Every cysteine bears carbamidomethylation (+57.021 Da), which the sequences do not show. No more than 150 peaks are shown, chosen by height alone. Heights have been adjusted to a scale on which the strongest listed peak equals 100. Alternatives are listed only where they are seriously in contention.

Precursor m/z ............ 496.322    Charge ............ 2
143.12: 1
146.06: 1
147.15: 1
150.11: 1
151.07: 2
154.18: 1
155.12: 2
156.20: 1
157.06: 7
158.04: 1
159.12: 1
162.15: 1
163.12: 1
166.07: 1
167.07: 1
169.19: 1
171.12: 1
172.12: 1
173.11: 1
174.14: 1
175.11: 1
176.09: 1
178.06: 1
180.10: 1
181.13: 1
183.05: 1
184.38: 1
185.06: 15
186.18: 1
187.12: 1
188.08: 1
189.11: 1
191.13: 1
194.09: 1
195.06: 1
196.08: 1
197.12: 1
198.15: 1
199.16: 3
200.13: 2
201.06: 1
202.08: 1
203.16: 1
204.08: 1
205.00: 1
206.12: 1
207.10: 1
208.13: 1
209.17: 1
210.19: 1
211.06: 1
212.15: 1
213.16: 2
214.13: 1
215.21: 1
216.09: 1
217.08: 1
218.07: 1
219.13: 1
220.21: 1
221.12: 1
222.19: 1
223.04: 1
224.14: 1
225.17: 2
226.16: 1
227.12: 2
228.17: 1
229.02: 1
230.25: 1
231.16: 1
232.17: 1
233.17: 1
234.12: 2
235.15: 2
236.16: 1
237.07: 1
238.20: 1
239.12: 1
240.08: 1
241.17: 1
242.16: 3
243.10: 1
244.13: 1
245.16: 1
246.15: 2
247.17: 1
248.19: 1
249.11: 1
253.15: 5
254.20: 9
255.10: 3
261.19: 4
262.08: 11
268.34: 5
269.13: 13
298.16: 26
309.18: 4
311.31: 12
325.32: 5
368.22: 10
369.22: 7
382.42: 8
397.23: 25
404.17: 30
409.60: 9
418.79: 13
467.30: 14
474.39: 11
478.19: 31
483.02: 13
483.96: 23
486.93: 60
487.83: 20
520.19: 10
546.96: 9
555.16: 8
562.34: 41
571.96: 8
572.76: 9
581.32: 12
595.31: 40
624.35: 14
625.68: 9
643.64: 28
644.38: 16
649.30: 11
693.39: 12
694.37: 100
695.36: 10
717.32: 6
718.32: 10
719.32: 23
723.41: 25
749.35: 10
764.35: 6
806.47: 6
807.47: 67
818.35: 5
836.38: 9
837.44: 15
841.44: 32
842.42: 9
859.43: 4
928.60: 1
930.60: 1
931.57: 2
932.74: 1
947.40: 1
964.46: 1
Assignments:
ion	m/z
y2	269.13
y3	368.22
y4	467.30
y5	595.31
y6	694.37
y7	807.47
y7^2	404.17
b2	185.06
b3	298.16
b4	397.23
b6	624.35
b7	723.41
b8	837.44
a2	157.06
precursor-H2O^2	486.93
y6 iso1	695.36
Best match: ALLVQVVNK(+8) (99%)
PTMs: a heavy SILAC label on K9 | Calculated mass: 990.6317 Da | Matched intensity: 46% | Cleavages seen: 7 of 8 | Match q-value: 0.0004 | Source protein: CCAAT/enhancer-binding protein zeta (CEBPZ, Q03701) | Position in protein: 382-390 | Stretches of unproven order: A1-L2

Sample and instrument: The sample originates from Homo sapiens. The sample: strain: 293T; material: cell lysate; extract: streptavidin affinity purification. Digestion protease: trypsin. Run on LTQ Orbitrap Velos. Fragment tolerance: 0.5 m/z.